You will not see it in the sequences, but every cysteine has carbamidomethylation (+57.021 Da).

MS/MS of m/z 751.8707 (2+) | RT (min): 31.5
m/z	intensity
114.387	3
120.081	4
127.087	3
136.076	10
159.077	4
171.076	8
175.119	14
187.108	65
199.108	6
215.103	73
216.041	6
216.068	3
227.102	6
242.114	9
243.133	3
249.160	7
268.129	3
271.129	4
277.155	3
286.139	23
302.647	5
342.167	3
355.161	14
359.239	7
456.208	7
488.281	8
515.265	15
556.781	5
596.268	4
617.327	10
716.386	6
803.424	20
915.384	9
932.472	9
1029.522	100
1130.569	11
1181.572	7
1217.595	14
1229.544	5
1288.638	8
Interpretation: DVASTPESVEEALR, 99%
Molecular formula: C62H103N17O26
Monoisotopic mass: 1501.7260 Da
Bonds covered: 11 of 13
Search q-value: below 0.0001
Species: Echinococcus multilocularis
Order not shown by the fragments: D1-V2, A12-L13
Identified fragments: 159.077 [AS internal]; 175.119 [y(1)]; 187.108 [a(2)]; 199.108 [TP internal]; 215.103 [b(2)]; 227.102 [PE internal]; 268.129 [b(3)-H2O]; 286.139 [b(3)]; 355.161 [b(4)-H2O]; 359.239 [y(3)]; 456.208 [b(5)-H2O]; 488.281 [y(4)]; 515.265 [y(9)²⁺]; 556.781 [y(10)-H2O²⁺]; 617.327 [y(5)]; 716.386 [y(6)]; 803.424 [y(7)]; 932.472 [y(8)]; 1029.522 [y(9)]; 1130.569 [y(10)]; 1217.595 [y(11)]; 1288.638 [y(12)]

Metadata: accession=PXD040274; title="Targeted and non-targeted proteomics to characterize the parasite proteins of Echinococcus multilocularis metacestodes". Sample source (organism): Echinococcus multilocularis. The sample was digested using trypsin. The fragmentation method was HCD.